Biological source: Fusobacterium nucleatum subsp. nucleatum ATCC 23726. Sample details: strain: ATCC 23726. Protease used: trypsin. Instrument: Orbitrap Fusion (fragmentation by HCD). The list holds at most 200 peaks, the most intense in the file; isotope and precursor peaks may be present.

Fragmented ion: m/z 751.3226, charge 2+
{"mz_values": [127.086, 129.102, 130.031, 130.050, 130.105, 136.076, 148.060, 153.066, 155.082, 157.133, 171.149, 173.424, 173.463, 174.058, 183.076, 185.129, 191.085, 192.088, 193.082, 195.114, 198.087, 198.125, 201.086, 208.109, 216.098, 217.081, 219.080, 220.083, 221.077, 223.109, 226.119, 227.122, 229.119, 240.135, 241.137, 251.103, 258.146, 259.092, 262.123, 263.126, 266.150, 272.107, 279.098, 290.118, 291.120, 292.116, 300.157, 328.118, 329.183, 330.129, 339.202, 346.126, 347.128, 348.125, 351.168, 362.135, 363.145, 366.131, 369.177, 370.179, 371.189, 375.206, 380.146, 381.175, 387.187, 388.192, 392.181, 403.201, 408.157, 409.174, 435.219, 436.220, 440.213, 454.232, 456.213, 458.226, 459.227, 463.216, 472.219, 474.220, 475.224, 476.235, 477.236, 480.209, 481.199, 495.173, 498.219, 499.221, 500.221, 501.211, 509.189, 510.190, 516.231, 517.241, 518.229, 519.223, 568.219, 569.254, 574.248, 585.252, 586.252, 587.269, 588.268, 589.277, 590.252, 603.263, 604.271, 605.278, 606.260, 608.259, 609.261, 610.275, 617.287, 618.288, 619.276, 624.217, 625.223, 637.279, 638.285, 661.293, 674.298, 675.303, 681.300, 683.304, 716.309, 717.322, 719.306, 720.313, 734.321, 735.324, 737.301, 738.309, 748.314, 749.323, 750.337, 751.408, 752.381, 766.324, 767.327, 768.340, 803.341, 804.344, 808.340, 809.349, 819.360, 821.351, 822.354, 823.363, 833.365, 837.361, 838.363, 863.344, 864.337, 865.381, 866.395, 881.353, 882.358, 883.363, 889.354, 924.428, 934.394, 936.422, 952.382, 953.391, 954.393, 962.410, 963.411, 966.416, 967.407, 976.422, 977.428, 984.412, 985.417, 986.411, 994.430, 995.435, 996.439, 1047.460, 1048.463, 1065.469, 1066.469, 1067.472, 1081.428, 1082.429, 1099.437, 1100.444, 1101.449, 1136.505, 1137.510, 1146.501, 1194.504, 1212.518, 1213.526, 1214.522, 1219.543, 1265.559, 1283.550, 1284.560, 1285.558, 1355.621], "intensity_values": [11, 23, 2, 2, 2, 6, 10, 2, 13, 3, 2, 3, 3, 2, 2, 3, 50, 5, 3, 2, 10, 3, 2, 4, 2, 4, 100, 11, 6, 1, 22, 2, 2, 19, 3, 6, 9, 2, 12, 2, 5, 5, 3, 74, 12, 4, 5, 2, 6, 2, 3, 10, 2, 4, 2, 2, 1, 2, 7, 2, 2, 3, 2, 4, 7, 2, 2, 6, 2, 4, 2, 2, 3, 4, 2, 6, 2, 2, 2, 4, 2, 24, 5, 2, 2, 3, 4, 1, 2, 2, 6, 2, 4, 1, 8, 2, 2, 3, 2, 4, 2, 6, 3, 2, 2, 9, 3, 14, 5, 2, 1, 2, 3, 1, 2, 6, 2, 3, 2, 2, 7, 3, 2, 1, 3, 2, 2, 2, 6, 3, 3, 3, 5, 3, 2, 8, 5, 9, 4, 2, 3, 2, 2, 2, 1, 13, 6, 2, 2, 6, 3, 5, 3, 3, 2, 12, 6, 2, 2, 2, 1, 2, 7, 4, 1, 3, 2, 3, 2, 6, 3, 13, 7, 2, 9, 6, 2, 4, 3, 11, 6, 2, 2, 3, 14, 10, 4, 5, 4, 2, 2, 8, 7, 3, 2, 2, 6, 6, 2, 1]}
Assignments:
  148.060 y1+
  476.235 y4+
  605.278 y5+
  734.321 y6+
  821.351 y7+
  984.412 y8+
  1099.437 y9+
  1212.518 y10+
  219.080 b2+
  290.118 b3+
  403.201 b4+
  518.229 b5+
  681.300 b6+
  1283.550 b11+
  130.050 y1-H2O+
  201.086 y2-H2O+
  330.129 y3-H2O+
  458.226 y4-H2O+
  587.269 y5-H2O+
  716.309 y6-H2O+
  803.341 y7-H2O+
  966.416 y8-H2O+
  1081.428 y9-H2O+
  1082.429 y9-NH3+
  1194.504 y10-H2O+
  155.082 b2-CH4SO+
  226.119 b3-CH4SO+
  272.107 b3-H2O+
  339.202 b4-CH4SO+
  454.232 b5-CH4SO+
  500.221 b5-H2O+
  833.365 b8-CH4SO+
  962.410 b9-CH4SO+
  1136.505 b10-H2O+
  1219.543 b11-CH4SO+
  191.085 a2+
  262.123 a3+
  375.206 a4+
  157.133 AL-CO internal
  185.129 AL internal
  217.081 SE internal
  223.109 YS-CO internal
  229.119 LD internal
  240.135 EK-H2O internal
  251.103 YS internal
  258.146 EK internal
  259.092 EE internal
  279.098 DY internal
  300.157 ALD internal
  329.183 KEA internal
  346.126 SEE internal
  362.135 YSE-H2O internal
  366.131 DYS internal
  369.177 EEK-H2O internal
  380.146 YSE internal
  387.187 EEK internal
  392.181 LDY internal
  463.216 ALDY internal
  474.220 SEEK internal
  495.173 DYSE internal
  509.189 YSEE internal
  516.231 EEKE internal
  136.076 imm(Y)
  192.088 a2+ iso1
  220.083 b2+ iso1
  227.122 b3-CH4SO+ iso1
  241.137 EK-H2O internal iso1
  263.126 a3+ iso1
  291.120 b3+ iso1
  347.128 SEE internal iso1
  370.179 EEK-H2O internal iso1
  388.192 EEK internal iso1
  459.227 y4-H2O+ iso1
  475.224 SEEK internal iso1
  477.236 y4+ iso1
  510.190 YSEE internal iso1
  588.268 y5-H2O+ iso1
  735.324 y6+ iso1
  804.344 y7-H2O+ iso1
  822.354 y7+ iso1
  823.363 y7+ iso2
  963.411 b9-CH4SO+ iso1
  985.417 y8+ iso1
  1100.444 y9+ iso1
  1101.449 y9+ iso2
  1137.510 b10-H2O+ iso1
  1213.526 y10+ iso1
  1214.522 y10+ iso2
  1284.560 b11+ iso1
  1285.558 b11+ iso2
Assignment: M[+15.9949]AALDYSEEKEAE - 99%
Calculated mass: 1500.6290 Da
Matched intensity: 64%
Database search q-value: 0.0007
Taxon: Fusobacterium nucleatum
Measured neutral mass: 1500.631 Da